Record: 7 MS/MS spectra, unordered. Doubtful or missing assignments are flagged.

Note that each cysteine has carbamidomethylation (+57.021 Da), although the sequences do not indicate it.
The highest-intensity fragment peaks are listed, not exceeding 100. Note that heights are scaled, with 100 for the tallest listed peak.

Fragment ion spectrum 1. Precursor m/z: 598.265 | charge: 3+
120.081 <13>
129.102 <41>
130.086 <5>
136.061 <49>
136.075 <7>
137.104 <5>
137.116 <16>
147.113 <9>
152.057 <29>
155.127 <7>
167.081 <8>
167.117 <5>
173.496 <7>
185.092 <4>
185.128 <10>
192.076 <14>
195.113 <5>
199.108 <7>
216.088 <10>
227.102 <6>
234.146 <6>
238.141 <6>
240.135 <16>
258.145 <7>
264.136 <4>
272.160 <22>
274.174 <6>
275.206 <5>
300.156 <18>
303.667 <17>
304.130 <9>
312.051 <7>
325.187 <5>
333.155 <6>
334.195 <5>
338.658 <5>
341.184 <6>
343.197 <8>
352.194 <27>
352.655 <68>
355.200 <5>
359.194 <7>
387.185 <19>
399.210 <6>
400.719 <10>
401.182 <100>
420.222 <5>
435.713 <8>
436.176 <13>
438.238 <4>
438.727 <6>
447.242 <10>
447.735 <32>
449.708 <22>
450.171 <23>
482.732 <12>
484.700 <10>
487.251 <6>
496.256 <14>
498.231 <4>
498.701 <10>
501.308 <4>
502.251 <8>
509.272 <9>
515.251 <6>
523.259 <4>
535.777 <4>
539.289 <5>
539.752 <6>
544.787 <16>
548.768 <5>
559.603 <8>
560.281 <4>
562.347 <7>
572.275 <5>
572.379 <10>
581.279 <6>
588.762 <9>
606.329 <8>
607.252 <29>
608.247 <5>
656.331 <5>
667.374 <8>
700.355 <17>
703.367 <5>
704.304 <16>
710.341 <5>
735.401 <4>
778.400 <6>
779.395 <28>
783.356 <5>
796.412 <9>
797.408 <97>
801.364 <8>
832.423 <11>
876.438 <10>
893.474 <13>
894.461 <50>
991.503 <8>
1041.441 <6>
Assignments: 401.182 [b7-H3PO4++], 797.408 [y7+], 352.655 [b6-H3PO4++], 894.461 [y8+], 447.735 [y8++], 607.252 [b5-H3PO4+], 779.395 [y7-H2O+], 450.171 [b7++], 272.160 [y2+], 449.708 [b8-H3PO4++], 300.156 [y5++], 700.355 [y6+], 544.787 [y10++], 704.304 [b6-H3PO4+], 496.256 [y9++], 498.701 [b8++], 185.128 [y1+], 876.438 [y8-H2O+], 304.130 [b5-H3PO4++], 343.197 [b3-H3PO4+], 502.251 [y4+], 801.364 [b7-H3PO4+], 991.503 [y9+], 199.108 [internal PT], 487.251 [y9-H2O++], 399.210 [y7++], 274.174 [b2+], 438.727 [y8-H2O++], 167.117 [y1-H2O+], 195.113 [internal PP], 548.768 [b10-H3PO4++], 608.247 [b5-H3PO4+ M+1], 535.777 [y10-H2O++], 498.231 [b9-H3PO4++]
Putative IDs: {"K[Label:13C(6)15N(2)]HS[Phospho]PS[Phospho]PPPPTPTESR[Label:13C(6)15N(4)]": "99%"}

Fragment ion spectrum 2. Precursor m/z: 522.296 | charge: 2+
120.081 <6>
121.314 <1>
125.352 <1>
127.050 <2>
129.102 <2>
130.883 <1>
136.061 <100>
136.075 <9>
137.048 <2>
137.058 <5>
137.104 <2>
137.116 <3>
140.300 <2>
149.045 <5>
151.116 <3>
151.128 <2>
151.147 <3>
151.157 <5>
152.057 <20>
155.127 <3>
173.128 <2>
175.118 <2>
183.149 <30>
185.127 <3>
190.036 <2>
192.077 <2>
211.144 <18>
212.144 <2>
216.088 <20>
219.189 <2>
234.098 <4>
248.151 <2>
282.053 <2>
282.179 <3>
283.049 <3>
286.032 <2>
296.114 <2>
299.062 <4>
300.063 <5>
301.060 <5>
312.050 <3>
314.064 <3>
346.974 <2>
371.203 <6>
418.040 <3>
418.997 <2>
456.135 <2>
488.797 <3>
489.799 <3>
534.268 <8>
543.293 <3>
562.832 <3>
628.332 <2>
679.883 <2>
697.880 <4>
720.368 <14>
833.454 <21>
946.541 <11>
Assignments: 183.149 [a2+], 833.454 [y7+], 211.144 [b2+], 720.368 [y6+], 946.541 [y8+], 136.075 [imm(Y)], 534.268 [y4+], 371.203 [y3+], 137.116 [y1-H2O+], 155.127 [y1+], 212.144 [b2+ M+1]
Putative IDs: {"PLISVYSEK[Label:13C(6)15N(2)]": "99%"}

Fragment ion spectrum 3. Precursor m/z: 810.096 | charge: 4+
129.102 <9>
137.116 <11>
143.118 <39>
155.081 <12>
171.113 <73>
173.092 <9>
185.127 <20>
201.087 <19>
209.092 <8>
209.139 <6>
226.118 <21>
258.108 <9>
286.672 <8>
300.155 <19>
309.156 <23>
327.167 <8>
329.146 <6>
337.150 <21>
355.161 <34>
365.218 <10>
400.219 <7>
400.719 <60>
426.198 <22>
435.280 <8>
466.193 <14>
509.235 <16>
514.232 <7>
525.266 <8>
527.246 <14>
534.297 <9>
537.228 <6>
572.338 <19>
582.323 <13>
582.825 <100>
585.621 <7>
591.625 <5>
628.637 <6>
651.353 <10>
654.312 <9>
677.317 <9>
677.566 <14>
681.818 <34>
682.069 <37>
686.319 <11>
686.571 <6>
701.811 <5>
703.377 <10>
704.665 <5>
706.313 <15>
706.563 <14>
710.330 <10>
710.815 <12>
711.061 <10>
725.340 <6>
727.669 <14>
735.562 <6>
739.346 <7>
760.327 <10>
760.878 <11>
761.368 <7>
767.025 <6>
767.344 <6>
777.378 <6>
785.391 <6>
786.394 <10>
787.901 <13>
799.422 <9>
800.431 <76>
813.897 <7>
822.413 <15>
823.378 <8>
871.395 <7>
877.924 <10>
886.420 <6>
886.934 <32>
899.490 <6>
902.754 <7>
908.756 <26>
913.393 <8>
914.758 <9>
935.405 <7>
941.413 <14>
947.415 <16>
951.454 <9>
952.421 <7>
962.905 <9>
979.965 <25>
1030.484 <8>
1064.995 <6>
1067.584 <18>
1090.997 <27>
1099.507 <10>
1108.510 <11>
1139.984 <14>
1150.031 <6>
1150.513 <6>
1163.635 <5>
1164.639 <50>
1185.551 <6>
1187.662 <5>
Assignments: 582.825 [y10++], 800.431 [y6+], 171.113 [b2+], 400.719 [y6++], 1164.639 [y10+], 143.118 [a2+], 355.161 [internal AEPG], 886.934 [y16-H3PO4++], 979.965 [y18-H3PO4++], 426.198 [internal PGAEA], 226.118 [internal PGA], 185.127 [y1+], 201.087 [internal AE], 572.338 [y4+], 300.155 [b3+], 1067.584 [y9+], 822.413 [y15-H3PO4++], 527.246 [internal PGAEAT], 787.901 [y14++], 155.081 [internal PG], 651.353 [y11++], 365.218 [internal PPAV], 703.377 [y5+], 654.312 [b7+], 951.454 [y17-H3PO4++], 258.108 [internal GAE], 173.092 [internal AT], 534.297 [y9++], 286.672 [y4++], 525.266 [b6+], 1030.484 [y19-H3PO4++], 435.280 [y3+], 871.395 [y15++], 725.340 [b8+], 899.490 [y7+], 329.146 [internal GAEA]
Putative IDs: {"VAEPGAEATSS[Phospho]TGEES[Phospho]GSEHPPAVPMHNK[Label:13C(6)15N(2)]R[Label:13C(6)15N(4)]": "40%", "VAEPGAEATS[Phospho]STGEES[Phospho]GSEHPPAVPMHNK[Label:13C(6)15N(2)]R[Label:13C(6)15N(4)]": "35%", "VAEPGAEAT[Phospho]SSTGEES[Phospho]GSEHPPAVPMHNK[Label:13C(6)15N(2)]R[Label:13C(6)15N(4)]": "10%", "VAEPGAEATSS[Phospho]TGEESGS[Phospho]EHPPAVPMHNK[Label:13C(6)15N(2)]R[Label:13C(6)15N(4)]": "5%"}
The doubt is over which residue is modified.

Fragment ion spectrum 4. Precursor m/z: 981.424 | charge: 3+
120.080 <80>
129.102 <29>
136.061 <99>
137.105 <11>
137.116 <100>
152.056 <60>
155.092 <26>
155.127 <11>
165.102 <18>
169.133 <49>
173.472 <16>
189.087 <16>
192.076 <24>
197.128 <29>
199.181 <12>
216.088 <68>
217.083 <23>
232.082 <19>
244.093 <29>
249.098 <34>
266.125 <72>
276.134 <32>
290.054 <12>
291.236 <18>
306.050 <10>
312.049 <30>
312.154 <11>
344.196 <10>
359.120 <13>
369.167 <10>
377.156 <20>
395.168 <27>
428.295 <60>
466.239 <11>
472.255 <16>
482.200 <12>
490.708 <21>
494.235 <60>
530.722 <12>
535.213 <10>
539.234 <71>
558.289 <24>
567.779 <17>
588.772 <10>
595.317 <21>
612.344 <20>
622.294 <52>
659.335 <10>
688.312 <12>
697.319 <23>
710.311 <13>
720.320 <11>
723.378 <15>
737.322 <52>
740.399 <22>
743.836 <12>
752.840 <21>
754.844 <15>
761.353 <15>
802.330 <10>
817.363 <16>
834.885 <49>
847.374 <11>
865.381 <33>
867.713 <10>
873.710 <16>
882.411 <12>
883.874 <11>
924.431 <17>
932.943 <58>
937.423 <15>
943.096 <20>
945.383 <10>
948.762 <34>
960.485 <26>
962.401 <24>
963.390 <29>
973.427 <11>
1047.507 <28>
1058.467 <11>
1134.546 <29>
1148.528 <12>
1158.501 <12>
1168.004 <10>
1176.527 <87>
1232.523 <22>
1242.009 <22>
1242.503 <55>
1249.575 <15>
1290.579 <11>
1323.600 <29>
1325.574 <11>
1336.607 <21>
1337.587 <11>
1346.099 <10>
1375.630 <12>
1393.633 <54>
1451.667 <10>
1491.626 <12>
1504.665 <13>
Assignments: 137.116 [y1-H2O+], 1176.527 [b10+], 120.080 [imm(F)], 266.125 [b2+], 539.234 [b9++], 494.235 [b4+], 428.295 [y3+], 932.943 [y17-H3PO4++], 1393.633 [y13-H3PO4+], 622.294 [b5+], 737.322 [b6+], 169.133 [internal PV-CO], 834.885 [y15-H3PO4++], 948.762 [parent-H3PO4+++], 249.098 [b2-NH3+], 865.381 [b7+], 276.134 [internal FQ], 197.128 [internal PV], 244.093 [internal QD], 1323.600 [b11+], 963.390 [b8-NH3+], 1134.546 [y10-H3PO4+], 395.168 [b3+], 960.485 [y8-H3PO4+], 962.401 [b8-H2O+], 697.319 [y13-H3PO4++], 740.399 [y6-H3PO4+], 1232.523 [y10+], 490.708 [b8++], 1336.607 [y12-H3PO4+], 377.156 [b3-H2O+], 612.344 [y5-H3PO4+], 291.236 [y2+], 567.779 [y10-H3PO4++], 472.255 [internal PVFQ], 754.844 [b13++], 1249.575 [y11-H3PO4+], 761.353 [y14-H3PO4++], 359.120 [internal DQD], 1491.626 [y13+], 530.722 [b9-NH3++], 1148.528 [a10+], 482.200 [b8-NH3++], 973.427 [y17-NH3++], 1058.467 [y8+], 847.374 [b7-H2O+], 466.239 [a4+], 312.154 [internal DPV], 155.127 [y1+], 883.874 [y15++], 588.772 [b10++], 1451.667 [b12+], 344.196 [internal PVF], 369.167 [b6++]
Putative IDs: {"HQEVQDQDPVFQGSDSSGYQS[Phospho]DHK[Label:13C(6)15N(2)]K[Label:13C(6)15N(2)]": "99%"}

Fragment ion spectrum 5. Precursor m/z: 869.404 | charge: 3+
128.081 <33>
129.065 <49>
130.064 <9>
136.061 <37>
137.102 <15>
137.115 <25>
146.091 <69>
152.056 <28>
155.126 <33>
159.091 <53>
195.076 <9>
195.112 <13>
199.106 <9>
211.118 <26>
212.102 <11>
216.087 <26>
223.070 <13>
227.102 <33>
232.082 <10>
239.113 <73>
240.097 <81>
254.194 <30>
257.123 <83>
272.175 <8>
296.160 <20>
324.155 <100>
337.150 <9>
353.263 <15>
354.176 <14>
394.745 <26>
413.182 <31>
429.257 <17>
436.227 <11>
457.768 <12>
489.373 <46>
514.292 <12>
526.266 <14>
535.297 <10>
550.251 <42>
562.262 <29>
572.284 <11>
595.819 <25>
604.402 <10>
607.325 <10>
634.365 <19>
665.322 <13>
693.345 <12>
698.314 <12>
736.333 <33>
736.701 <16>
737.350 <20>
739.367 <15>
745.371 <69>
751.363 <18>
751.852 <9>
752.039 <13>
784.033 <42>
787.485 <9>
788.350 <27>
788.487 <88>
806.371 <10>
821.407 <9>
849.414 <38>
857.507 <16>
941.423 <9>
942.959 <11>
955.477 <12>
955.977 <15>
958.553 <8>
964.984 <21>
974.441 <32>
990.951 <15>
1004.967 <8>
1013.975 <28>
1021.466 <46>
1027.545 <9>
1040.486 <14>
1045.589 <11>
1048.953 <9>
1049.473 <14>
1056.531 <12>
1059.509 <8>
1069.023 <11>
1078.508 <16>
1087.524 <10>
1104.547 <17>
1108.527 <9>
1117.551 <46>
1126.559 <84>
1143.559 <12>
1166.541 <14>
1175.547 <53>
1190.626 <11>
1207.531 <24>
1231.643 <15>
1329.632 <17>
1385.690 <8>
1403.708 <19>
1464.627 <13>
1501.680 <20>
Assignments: 324.155 [internal PPE], 788.487 [y7+], 1126.559 [y10-NH3+], 257.123 [b2+], 240.097 [b2-NH3+], 239.113 [b2-H2O+], 1175.547 [y21++], 159.091 [imm(W)], 489.373 [y4+], 550.251 [internal PPEPE], 784.033 [y21+++], 736.333 [internal PPEPEW], 227.102 [internal PE], 155.126 [y1+], 974.441 [b8-H2O+], 413.182 [internal PEW], 254.194 [y2+], 562.262 [b5-H2O+], 1013.975 [y18++], 788.350 [b7-H2O+], 394.745 [y7++], 137.115 [y1-H2O+], 964.984 [y18-H3PO4++], 1501.680 [y14+], 634.365 [internal PSDK[Label:13C(6)15N(2)]VV], 1403.708 [y14-H3PO4+], 1329.632 [y12+], 429.257 [y8-H3PO4++], 1078.508 [y19++], 857.507 [y8-H3PO4+], 1231.643 [y12-H3PO4+], 353.263 [y3+], 1166.541 [y21-H2O++], 526.266 [internal PEWI], 354.176 [b3+], 195.112 [internal PP], 665.322 [y12++], 1143.559 [y10+], 1056.531 [y9+], 698.314 [internal PEWIGD], 955.477 [y8+], 572.284 [y10++], 1045.589 [y10-H3PO4+], 436.227 [internal PSDK[Label:13C(6)15N(2)]], 806.371 [b7+], 1087.524 [b9-H2O+], 535.297 [internal PSDK[Label:13C(6)15N(2)]V], 604.402 [y5+], 199.106 [internal PE-CO], 337.150 [b3-NH3+], 1004.967 [y18-H2O++], 958.553 [y9-H3PO4+]
Putative IDs: {"QQPPEPEWIGDGESTS[Phospho]PSDK[Label:13C(6)15N(2)]VVK[Label:13C(6)15N(2)]": "99%"}

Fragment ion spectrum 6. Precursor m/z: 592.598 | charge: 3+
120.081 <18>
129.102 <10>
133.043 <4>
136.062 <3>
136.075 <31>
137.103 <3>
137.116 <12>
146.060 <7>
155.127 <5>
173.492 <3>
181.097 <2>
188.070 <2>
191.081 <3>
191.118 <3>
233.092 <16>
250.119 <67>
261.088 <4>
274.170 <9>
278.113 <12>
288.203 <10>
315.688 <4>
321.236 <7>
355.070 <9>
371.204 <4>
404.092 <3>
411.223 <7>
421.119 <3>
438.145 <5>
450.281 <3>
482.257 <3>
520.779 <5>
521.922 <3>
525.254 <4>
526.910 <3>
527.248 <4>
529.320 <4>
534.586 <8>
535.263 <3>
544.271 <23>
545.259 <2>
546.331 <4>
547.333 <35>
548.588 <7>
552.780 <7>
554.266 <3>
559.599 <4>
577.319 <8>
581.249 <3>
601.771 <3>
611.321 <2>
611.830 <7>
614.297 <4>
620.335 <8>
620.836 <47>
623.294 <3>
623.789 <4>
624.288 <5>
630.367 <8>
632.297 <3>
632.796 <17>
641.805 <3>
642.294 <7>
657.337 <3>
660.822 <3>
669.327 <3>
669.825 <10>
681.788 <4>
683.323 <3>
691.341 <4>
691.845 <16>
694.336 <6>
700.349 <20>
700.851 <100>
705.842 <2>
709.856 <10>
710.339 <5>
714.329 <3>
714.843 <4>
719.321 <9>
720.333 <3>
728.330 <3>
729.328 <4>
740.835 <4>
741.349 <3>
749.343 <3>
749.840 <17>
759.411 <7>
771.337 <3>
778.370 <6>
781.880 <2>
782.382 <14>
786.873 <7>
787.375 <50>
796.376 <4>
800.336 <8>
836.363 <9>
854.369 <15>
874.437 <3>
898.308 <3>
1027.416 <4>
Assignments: 700.851 [y11-H3PO4++], 250.119 [a2+], 620.836 [y10-H3PO4++], 547.333 [y4+], 136.075 [imm(Y)], 749.840 [y11++], 782.382 [y12-H3PO4++], 137.116 [y1-H2O+], 278.113 [b2+], 669.825 [y10++], 274.170 [y4++], 630.367 [y5-H3PO4+], 577.319 [y9-H3PO4++], 321.236 [y2+], 759.411 [y6-H3PO4+], 520.779 [y8-H3PO4++], 438.145 [b3+], 710.339 [y5-H2O+], 155.127 [y1+], 529.320 [y4-H2O+], 261.088 [b2-NH3+], 740.835 [y11-H2O++], 315.688 [y5-H3PO4++], 133.043 [imm(C(cam))], 874.437 [y7-H3PO4+], 482.257 [internal SLR[Label:13C(6)15N(4)]D], 741.349 [y11-H2O++ M+1], 450.281 [y3+], 660.822 [y10-H2O++], 421.119 [b3-NH3+]
Putative IDs: {"NYCSLR[Label:13C(6)15N(4)]DET[Phospho]PER[Label:13C(6)15N(4)]K[Label:13C(6)15N(2)]": "99%"}

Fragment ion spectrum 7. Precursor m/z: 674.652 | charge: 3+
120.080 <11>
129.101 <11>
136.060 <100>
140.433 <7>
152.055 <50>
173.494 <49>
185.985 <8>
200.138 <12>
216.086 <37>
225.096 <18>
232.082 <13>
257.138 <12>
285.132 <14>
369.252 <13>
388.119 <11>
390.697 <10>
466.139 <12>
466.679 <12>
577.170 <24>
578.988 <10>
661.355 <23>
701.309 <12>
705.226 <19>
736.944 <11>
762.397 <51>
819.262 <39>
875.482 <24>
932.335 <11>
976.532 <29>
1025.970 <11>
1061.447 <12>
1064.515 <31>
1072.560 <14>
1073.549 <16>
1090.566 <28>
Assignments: 762.397 [y6+], 819.262 [b7+], 976.532 [y8+], 1090.566 [y9+], 875.482 [y7+], 577.170 [b5+], 661.355 [y5+], 705.226 [b6+], 225.096 [b2+], 1073.549 [y9-NH3+], 1072.560 [y9-H2O+], 369.252 [y3+], 466.679 [b8++], 932.335 [b8+]
Putative IDs: {"HSS[Phospho]GQQNLNTITYETLK[Label:13C(6)15N(2)]": "90%", "HS[Phospho]SGQQNLNTITYETLK[Label:13C(6)15N(2)]": "10%"}
The doubt is over which residue is modified.

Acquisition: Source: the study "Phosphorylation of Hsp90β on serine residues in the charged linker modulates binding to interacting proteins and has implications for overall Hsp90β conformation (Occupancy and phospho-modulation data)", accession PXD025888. The biological source of the sample is Homo sapiens. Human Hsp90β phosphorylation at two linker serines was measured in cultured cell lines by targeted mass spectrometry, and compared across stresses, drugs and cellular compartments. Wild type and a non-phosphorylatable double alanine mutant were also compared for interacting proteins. Instrument: Orbitrap Fusion.